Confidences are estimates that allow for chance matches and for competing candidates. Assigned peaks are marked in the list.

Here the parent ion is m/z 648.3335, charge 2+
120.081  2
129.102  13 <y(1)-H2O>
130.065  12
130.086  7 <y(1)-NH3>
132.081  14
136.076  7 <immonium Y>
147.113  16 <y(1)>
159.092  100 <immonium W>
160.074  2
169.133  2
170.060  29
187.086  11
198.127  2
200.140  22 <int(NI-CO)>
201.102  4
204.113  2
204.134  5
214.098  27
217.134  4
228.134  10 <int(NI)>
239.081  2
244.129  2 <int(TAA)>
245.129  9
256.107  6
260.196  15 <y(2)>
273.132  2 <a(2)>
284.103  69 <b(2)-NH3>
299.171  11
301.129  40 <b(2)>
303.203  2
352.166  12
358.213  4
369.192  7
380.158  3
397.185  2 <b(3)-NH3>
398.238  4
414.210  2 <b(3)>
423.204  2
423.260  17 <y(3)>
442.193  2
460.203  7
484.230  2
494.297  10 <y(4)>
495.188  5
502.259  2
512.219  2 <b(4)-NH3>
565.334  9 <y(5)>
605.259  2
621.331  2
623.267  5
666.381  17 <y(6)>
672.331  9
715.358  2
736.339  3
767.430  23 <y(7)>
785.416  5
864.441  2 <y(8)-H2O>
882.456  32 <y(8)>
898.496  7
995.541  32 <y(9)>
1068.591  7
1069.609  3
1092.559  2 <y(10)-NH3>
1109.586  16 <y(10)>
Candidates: {"WNIDTTAAYLK": "confident"}
Mods: none
Molecular formula: C60H90N14O18
Explained intensity: 66%
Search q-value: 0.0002
Source protein: Fructose-bisphosphate aldolase (BJF96_g46, A0A2J8D910)
Protein positions: 155-165
Neutral mass: 1294.652 Da
Stretches of unproven order: none

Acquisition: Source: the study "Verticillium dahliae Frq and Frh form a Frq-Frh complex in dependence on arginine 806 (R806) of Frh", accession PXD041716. The origin of the sample is Verticillium dahliae JR2. Experimental condition: strain: JR2; material: mycelium; medium: simulated xylem medium; time: 2 days; extract: GFP pull-down eluate. The peptides result from digestion with trypsin. Which instrument? Q Exactive HF. Fragment peaks have been charge-reduced to 1+ wherever their charge could be determined.